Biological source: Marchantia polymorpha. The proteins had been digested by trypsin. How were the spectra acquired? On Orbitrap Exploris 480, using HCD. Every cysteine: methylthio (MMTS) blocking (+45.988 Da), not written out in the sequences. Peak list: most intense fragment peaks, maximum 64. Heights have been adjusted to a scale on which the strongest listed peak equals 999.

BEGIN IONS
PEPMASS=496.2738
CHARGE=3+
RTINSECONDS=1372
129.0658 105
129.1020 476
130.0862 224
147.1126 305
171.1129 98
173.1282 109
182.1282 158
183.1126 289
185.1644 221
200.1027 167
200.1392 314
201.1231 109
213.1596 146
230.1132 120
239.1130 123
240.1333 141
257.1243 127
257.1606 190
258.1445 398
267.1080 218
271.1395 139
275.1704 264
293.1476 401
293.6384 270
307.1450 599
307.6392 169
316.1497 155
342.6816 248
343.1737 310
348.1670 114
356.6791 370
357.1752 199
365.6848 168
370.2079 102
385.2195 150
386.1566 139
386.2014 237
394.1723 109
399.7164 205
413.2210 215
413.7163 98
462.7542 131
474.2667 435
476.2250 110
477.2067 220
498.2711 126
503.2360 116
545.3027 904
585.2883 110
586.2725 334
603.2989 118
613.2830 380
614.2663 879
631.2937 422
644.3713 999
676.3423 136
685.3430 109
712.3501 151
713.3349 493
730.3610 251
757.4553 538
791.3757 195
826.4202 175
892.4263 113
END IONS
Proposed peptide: QVHEHVIVAAQQK
P(correct): 0.99
Molecular formula: C65H107N21O19
Bond coverage: 7 of 12
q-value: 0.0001
Protein match: RNA helicase (AXG93_4735s1010, A0A176WQ92)
Protein positions: 531-543
Precursor neutral mass: 1485.800 Da
Order taken from the database: Q1-H5, A10-Q11
Identified fragments:
y1-H2O 129.1020
y1-NH3 130.0862
y1 147.1126
internal VA 171.1129
internal VI-CO 185.1644
internal AQ 200.1027
a2 200.1392
internal VI 213.1596
internal HE-CO 239.1130
internal QQ 257.1243
y2-H2O 257.1606
y2-NH3 258.1445
internal HE 267.1080
internal AAQ 271.1395
y2 275.1704
b5-H2O^2 307.1450
b5-NH3^2 307.6392
b5^2 316.1497
b3-NH3 348.1670
b6-H2O^2 356.6791
b6-NH3^2 357.1752
b6^2 365.6848
internal VAAQ 370.2079
y3-H2O 385.2195
y3-NH3 386.2014
b7-H2O^2 413.2210
b7-NH3^2 413.7163
b8-H2O^2 462.7542
y4 474.2667
b4-H2O 476.2250
b4-NH3 477.2067
b9-H2O^2 498.2711
internal VHEH 503.2360
y5 545.3027
a5 603.2989
b5-H2O 613.2830
b5-NH3 614.2663
b5 631.2937
y6 644.3713
b6-H2O 712.3501
b6-NH3 713.3349
b6 730.3610
y7 757.4553
b7-NH3 826.4202